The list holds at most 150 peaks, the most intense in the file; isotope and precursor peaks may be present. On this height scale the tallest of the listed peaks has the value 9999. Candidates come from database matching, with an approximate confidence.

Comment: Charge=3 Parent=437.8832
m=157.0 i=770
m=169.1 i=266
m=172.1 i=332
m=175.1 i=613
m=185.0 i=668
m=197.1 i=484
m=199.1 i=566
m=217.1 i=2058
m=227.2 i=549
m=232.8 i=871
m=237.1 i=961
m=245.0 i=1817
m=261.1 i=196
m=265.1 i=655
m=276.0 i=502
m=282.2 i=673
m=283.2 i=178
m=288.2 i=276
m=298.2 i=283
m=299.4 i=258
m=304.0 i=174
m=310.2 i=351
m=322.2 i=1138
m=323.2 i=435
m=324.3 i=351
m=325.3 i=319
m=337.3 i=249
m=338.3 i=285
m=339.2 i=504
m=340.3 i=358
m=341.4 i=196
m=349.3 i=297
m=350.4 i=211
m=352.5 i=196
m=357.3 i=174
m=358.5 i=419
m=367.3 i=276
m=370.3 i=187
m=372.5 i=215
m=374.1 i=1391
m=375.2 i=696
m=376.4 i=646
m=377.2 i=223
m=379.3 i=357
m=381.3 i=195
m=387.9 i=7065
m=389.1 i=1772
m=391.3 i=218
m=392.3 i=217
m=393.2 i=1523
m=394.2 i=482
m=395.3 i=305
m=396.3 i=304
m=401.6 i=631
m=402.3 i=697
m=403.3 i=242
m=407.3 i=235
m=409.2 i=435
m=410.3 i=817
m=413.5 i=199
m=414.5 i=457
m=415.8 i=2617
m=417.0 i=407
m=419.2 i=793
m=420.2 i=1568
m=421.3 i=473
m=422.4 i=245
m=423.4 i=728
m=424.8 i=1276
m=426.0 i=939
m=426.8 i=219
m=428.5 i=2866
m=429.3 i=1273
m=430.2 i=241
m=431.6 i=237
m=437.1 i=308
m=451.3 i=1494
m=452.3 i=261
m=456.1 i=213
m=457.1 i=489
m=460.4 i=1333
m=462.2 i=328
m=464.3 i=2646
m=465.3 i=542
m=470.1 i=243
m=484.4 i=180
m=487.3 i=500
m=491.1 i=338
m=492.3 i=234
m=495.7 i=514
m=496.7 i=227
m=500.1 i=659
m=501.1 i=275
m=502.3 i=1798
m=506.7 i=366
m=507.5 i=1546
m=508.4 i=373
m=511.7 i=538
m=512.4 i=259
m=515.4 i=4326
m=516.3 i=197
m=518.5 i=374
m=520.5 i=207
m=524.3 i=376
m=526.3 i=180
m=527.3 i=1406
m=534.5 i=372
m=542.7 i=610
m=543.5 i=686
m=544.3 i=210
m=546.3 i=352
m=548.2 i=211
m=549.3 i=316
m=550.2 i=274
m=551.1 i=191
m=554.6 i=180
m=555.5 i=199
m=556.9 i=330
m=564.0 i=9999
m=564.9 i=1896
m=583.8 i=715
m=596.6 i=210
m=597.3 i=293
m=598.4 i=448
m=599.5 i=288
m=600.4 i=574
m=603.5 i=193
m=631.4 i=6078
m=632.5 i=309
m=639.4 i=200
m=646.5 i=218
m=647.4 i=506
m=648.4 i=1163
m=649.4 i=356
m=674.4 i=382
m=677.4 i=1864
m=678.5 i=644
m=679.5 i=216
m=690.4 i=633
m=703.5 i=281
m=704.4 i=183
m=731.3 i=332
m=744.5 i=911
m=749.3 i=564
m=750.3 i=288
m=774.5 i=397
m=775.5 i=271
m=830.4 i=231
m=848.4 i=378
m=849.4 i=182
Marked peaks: 175.1 [y1] | 322.2 [y2] | 393.2 [y3] | 464.3 [y4] | 232.8 [y4(2+)] | 265.1 [b2] | 648.4 [b5] | 749.3 [b6] | 848.4 [b7] | 424.8 [b7(2+)] | 460.4 [b8(2+)] | 515.4 [y9-18(2+)] | 415.8 [b7-18(2+)] | 451.3 [b8-18(2+)] | 237.1 [a2] | 394.2 [y3 M+1] | 465.3 [y4 M+1] | 649.4 [b5 M+1] | 750.3 [b6 M+1] | 849.4 [b7 M+1]
Peptide: TYYYGTVAAFR
How sure: firm, 99%
Competing matches: none in contention
Molecular formula: C63H86N14O17; Precursor mass error: -1.3 ppm; Share of listed intensity explained: 21%; Bond coverage: 7 of 10; Measured neutral mass: 1310.628 Da; Residues whose order the peaks leave open: T1-Y2, Y3-G5

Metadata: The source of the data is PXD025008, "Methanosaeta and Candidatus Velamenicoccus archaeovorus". Peptides were generated by digestion with trypsin. Fragmentation: CID; instrument: LTQ Orbitrap Velos. Low-resolution MS/MS; allow 0.5 m/z on fragment masses.